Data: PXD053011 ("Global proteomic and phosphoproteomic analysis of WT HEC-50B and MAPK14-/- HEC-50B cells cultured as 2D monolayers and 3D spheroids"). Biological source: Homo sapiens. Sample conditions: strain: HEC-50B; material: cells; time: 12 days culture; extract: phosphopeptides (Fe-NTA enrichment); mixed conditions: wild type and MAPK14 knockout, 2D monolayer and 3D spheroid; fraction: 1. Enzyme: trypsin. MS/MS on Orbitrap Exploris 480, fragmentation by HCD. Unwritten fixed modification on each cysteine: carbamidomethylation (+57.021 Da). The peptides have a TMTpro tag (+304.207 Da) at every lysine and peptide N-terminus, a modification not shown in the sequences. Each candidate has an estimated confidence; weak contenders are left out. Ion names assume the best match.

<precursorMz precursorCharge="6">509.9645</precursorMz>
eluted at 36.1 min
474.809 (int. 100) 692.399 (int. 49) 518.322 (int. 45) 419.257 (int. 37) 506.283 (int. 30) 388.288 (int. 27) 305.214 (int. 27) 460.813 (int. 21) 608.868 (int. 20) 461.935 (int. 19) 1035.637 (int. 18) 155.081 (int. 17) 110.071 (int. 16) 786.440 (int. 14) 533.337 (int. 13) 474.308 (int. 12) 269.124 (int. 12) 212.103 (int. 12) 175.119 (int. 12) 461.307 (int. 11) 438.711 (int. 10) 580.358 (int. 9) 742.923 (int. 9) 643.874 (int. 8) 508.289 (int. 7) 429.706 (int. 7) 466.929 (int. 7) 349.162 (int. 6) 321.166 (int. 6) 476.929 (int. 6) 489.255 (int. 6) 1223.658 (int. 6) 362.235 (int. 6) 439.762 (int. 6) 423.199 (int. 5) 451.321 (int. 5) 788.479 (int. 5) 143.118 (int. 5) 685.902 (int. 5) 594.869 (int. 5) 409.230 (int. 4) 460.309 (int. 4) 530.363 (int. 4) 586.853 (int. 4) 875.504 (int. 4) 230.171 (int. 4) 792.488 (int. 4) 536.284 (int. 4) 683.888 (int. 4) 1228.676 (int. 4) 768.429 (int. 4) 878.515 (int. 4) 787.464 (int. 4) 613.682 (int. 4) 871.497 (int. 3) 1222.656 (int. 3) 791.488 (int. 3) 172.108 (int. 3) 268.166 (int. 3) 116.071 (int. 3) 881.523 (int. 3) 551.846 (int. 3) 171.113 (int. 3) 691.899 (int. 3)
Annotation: 175.119 [y1], 409.230 [y3], 506.283 [y4], 1035.637 [y6], 518.322 [y6²⁺], 586.853 [y7²⁺], 643.874 [y9²⁺], 692.399 [y10²⁺], 461.935 [y10³⁺], 742.923 [y11²⁺], 786.440 [y12²⁺], 871.497 [y14²⁺], 613.682 [y15³⁺], 362.235 [b1], 419.257 [b2], 474.809 [b4²⁺], 551.846 [b6²⁺], 580.358 [b7²⁺], 608.868 [b8²⁺], 685.902 [b10²⁺], 489.255 [y4-NH3], 683.888 [y10-NH3²⁺], 143.118 [internal-GL-CO], 155.081 [internal-GP], 171.113 [internal-GL], 212.103 [internal-PGG], 268.166 [internal-PGL], 269.124 [internal-PGGG], 349.162 [internal-PGGH], 423.199 [internal-PGGGPG], 530.363 [internal-PK], 878.515 [internal-PGGHPK], 110.071 [immonium H], 305.214 [cleaved tag]
Candidate sequences:
1) GGPKPGGGPGLSTPGGHPKPPHR: 0.99
PTMs: only the fixed ones | Calculated mass: 3053.7457 Da | Intensity explained: 72% | Cleavages seen: 17 of 22 | Neutral mass: 3053.743 Da | Cleavage: one end was not made by the enzyme | Residues whose order the peaks leave open: P3-K4, P5-G6, P18-K19, P21-H22